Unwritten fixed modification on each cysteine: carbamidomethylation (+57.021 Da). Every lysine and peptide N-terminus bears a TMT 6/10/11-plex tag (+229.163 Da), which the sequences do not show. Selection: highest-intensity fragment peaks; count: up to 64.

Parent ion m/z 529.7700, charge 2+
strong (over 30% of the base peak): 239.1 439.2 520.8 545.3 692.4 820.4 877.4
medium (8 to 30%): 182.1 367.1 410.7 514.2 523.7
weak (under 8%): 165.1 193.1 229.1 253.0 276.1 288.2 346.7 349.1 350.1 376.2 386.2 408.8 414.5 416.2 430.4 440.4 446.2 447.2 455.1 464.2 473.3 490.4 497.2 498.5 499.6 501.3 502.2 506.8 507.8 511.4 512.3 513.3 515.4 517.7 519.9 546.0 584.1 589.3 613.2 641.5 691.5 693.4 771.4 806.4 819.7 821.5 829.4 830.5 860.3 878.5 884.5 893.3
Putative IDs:
1. DTVFQGY	high, 99%
Theoretical neutral mass: 1057.5283 Da | Precursor error: -2.7 ppm | Explained intensity: 67% | Bonds covered: 4 of 6 | Protein match: Cytochrome P450 2E1 (Cyp2e1, P05182) | Location: 375-381 | Organism: Rattus norvegicus | Neutral mass: 1057.525 Da | Specificity: one end was not made by the enzyme
Identified fragments: y1-17 = 165.1, y1 = 182.1, y2 = 239.1, y3-18 = 349.1, y3-17 = 350.1, y3 = 367.1, y4-17 = 497.2, y4 = 514.2, y4 13C = 515.4, prec-18(2+) = 520.8, b3 = 545.3, b4 = 692.4, b4 13C = 693.4, b5 = 820.4, b5 13C = 821.5, b6 = 877.4, b6 13C = 878.5

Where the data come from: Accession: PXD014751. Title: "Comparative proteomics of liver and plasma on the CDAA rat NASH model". Organism(s): Rattus norvegicus. Experimental condition: strain: Han Wistar (RjHan:WI); time: 12 weeks on diet; diet: CDAA and CSAA animals mixed in one TMT plex. The enzyme used for digestion was trypsin. These are CID spectra acquired on Orbitrap Fusion Lumos. The fragment scans are low resolution (about ±0.5 m/z).